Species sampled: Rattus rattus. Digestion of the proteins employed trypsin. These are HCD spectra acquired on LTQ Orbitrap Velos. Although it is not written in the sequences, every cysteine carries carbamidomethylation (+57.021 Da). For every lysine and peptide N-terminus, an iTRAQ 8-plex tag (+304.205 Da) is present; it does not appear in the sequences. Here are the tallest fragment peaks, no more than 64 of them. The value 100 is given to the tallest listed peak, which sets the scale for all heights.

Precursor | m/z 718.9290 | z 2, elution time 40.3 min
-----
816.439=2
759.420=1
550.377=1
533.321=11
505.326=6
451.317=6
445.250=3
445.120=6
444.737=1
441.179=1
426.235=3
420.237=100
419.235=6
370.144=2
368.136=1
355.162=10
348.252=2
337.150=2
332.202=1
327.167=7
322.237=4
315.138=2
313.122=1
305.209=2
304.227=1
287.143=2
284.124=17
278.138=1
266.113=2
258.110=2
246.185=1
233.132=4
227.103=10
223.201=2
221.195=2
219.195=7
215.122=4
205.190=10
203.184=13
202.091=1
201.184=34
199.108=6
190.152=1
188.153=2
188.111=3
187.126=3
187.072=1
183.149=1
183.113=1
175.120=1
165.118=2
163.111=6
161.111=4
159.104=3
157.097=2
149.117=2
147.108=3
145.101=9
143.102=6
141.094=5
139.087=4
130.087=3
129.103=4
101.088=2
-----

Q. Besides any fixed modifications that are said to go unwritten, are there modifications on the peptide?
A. None to report.

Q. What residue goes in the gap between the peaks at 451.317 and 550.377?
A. Here the gap is 99.060, a match for valine (V) with its residue mass of 99.068.

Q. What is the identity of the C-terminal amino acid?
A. That is lysine (K).

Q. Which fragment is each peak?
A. 258.11 internal EGA, 266.11 internal PEG-H2O, 284.12 internal PEG, 305.21 cleaved tag, 355.16 internal PEGA, 420.24 b1, 451.32 y1, 505.33 a2, 533.32 b2, 550.38 y2, 759.42 b4, 816.44 b5

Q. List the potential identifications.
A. {"DLPEGAVK": 0.99}

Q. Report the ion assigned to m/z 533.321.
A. The ion at m/z 533.321 is b2, corresponding to the first 2 residues (DL), charge 1+.

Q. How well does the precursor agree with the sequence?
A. Against the calculated m/z of 718.9321, the error is -4.3 ppm.